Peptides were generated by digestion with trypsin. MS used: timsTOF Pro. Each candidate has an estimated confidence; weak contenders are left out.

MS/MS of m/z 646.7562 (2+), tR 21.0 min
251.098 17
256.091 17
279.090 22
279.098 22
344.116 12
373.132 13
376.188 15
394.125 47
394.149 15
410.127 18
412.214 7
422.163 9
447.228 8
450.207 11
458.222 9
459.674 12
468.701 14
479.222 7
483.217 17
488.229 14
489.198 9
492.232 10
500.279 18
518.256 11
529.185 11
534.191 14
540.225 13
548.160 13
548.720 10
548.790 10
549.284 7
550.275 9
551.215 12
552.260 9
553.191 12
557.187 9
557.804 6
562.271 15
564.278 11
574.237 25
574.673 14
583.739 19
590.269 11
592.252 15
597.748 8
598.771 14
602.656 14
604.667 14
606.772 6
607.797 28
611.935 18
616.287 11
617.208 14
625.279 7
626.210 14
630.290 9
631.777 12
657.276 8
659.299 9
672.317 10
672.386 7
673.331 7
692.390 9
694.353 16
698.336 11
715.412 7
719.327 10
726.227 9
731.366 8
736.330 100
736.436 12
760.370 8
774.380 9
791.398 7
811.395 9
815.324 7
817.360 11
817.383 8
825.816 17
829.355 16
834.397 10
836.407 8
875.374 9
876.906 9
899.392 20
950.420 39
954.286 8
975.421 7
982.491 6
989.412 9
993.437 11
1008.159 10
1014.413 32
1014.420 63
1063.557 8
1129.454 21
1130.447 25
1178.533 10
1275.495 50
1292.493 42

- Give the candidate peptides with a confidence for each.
  YDDYGDEM(+15.99)LR (very high)

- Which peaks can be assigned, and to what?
  564.278 = y4, 736.330 = y6, 899.392 = y7, 1014.420 = y8, 1129.454 = y9, 279.098 = b2, 394.125 = b3, 557.187 = b4, 950.420 = y8-CH4SO

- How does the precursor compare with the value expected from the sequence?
  Against the calculated m/z of 646.7586, the error is -3.7 ppm.

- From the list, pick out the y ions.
  y4, y6, y7, y8 and y9.